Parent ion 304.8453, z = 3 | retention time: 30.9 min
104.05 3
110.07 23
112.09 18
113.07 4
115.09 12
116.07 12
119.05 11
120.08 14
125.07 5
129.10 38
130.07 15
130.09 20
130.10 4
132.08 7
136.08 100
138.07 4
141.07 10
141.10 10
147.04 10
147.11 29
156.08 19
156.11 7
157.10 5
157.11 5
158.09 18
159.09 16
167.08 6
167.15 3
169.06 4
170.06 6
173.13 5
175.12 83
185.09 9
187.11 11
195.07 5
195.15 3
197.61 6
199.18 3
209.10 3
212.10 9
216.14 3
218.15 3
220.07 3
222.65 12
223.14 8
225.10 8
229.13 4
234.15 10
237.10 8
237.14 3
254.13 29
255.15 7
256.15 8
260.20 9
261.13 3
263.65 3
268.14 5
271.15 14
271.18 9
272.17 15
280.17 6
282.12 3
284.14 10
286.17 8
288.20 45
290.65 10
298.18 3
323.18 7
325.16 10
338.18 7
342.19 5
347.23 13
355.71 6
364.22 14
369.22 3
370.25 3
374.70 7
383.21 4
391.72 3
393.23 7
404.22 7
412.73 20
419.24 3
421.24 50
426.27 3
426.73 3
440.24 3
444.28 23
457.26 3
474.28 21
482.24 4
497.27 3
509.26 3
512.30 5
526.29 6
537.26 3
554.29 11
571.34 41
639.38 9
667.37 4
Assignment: ANRPWLR
Certainty: 0.99
PTMs: none; Formula: C41H65N15O9; Calculated monoisotopic mass: 911.5090 Da; Mass error: +5.6 ppm; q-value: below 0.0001; Protein match: Mitochondrial 37S ribosomal protein MRP4 (CAALFM_C603730CA, A0A1D8PQ89); Residues whose order the peaks leave open: none
Peak annotations:
ion	m/z
R-NH3 immonium	112.09
y1-H2O	157.11
a2	158.09
W immonium	159.09
b2-NH3	169.06
y1	175.12
y3-NH3^2	229.13
y2-NH3	271.18
y4^2	286.17
y2	288.20
b3-NH3	325.16
b3	342.19
y5-NH3^2	355.71
y5^2	364.22
y6-NH3^2	412.73
y6^2	421.24
internal-RPW	440.24
y3-NH3	457.26
y3	474.28
internal-NRPW	554.29
y4	571.34

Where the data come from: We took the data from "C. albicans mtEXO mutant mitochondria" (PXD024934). The sample was obtained from Candida albicans. Conditions of this sample: material: isolated mitochondria; extract: FASP trypsin digest. Digestion protease: trypsin. The peptide ions were fragmented by HCD; the mass spectrometer was LTQ Orbitrap Elite.